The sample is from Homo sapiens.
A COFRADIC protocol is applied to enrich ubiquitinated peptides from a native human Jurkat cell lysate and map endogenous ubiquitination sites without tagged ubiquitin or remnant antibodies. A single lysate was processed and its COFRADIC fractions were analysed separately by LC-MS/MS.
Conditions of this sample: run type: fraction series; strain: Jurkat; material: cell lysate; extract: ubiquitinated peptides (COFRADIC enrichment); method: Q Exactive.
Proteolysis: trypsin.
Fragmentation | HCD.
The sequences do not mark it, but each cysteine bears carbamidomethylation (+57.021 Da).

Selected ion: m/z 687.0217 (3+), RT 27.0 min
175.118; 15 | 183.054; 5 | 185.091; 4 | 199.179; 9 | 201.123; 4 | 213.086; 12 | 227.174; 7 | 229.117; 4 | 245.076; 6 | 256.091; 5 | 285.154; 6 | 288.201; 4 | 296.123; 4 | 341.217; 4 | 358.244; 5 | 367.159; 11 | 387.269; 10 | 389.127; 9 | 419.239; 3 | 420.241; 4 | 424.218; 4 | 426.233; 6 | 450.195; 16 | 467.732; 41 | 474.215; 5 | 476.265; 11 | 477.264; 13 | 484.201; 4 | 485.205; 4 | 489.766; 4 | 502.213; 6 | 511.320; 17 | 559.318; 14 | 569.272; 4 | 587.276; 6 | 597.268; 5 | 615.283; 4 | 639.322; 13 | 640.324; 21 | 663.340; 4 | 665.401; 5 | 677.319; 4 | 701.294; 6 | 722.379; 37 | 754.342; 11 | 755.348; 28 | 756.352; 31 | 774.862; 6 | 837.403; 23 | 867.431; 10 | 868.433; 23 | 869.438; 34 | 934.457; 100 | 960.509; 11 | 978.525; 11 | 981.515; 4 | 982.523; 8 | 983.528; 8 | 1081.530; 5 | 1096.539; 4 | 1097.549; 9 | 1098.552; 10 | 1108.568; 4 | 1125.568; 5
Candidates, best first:
1. [Acetyl]-LINKPGPDTFPDYGDVLR: 95%
PTMs: acetylation on the N-terminus; Precursor error: +0.5 ppm; Bond coverage: 10 of 17; Order not shown by the fragments: L1-K4, P5-G6, P7-T9, G14-D15
Fragment matches:
175.12 → y1
185.09 → int PD-CO
213.09 → int PD
288.20 → y2
367.16 → int PGPD
387.27 → y3
467.73 → y8++
489.77 → b9++
511.32 → b4
559.32 → y5
665.40 → b6
722.38 → y6
774.86 → y14++
837.40 → y7
934.46 → y8
960.51 → b9-H2O
978.53 → b9
1081.53 → y9
1108.57 → b10-NH3